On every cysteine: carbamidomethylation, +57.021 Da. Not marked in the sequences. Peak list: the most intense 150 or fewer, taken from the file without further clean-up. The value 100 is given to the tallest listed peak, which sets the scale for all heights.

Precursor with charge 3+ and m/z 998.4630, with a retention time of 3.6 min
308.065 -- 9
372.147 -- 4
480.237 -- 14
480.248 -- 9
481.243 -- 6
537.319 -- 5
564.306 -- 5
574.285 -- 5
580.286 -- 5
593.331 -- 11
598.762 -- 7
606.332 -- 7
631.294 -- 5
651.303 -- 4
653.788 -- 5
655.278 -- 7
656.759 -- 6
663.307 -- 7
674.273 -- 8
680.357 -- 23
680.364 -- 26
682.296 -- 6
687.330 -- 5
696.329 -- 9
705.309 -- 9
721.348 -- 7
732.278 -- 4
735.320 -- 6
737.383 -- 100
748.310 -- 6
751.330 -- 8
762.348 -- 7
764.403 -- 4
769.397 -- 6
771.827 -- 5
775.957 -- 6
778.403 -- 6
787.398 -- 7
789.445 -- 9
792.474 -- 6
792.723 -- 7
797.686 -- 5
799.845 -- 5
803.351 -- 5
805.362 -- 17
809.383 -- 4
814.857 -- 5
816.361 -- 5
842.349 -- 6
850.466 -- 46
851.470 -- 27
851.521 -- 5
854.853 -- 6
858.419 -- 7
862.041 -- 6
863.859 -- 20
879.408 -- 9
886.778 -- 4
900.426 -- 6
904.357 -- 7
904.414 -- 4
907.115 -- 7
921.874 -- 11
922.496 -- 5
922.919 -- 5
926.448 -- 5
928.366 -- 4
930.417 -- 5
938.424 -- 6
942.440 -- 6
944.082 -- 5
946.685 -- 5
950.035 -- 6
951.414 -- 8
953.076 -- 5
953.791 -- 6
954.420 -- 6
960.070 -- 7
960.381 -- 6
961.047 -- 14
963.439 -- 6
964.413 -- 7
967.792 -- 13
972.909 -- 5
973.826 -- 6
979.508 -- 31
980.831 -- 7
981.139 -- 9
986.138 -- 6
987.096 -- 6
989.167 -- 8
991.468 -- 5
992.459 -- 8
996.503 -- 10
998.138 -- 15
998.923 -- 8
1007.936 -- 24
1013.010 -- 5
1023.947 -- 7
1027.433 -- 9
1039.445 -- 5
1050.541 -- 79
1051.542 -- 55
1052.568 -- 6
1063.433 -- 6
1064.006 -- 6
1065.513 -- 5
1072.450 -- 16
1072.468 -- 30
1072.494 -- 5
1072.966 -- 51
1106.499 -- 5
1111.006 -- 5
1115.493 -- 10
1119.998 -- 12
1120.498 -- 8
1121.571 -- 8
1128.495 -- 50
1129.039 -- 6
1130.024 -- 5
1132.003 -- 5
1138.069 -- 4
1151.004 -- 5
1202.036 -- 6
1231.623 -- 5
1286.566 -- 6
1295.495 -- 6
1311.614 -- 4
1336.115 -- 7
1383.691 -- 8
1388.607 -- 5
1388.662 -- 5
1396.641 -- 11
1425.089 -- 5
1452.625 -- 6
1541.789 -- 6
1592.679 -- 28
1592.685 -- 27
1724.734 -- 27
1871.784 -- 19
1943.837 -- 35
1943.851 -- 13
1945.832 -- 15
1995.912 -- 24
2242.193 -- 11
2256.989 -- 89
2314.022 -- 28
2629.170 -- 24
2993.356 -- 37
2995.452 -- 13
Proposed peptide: MAADDEVFKTSDAASADFAAELGSIDFAK
ID confidence: good, 90%
Modifications: none
Intensity explained: 45%
Source protein: DUF2589 domain-containing protein (D1631_00910, A0A3M7TJF4)
Position in protein: 1-29
Organism: Chryseobacterium nematophagum
Neutral mass: 2992.367 Da
Order taken from the database: M1-V7, F8-A14, S15-A16, D17-F18, A28-K29
Ion assignments: 737.383 = y7, 2256.989 = b22, 1050.541 = y10, 1051.542 = y10 13C, 1072.966 = b21^2 13C, 850.466 = y8, 2993.356 = precursor, 1943.837 = b19, 979.508 = y9, 1072.468 = b21^2, 2314.022 = b23, 851.470 = y8 13C, 1592.685 = b16-H2O, 680.364 = y6, 2629.170 = b26, 1007.936 = b20^2, 1119.998 = b22-H2O^2, 593.331 = y5, 480.248 = y4, 992.459 = precursor-H2O^3, 1121.571 = y11, 1383.691 = y13, 1120.498 = b22-H2O^2 13C, 1452.625 = b14, 682.296 = b13-H2O^2, 854.853 = b17-NH3^2, 1388.607 = b27^2, 732.278 = b7

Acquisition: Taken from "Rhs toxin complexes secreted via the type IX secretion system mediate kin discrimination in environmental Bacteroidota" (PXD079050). The sample was obtained from Chryseobacterium nematophagum. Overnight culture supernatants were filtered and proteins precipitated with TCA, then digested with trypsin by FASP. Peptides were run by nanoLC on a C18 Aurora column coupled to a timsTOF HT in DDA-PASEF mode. The sample: material: culture supernatant (secreted proteins); time: overnight culture; extract: TCA precipitation. For digestion, trypsin was used. Which instrument? timsTOF HT.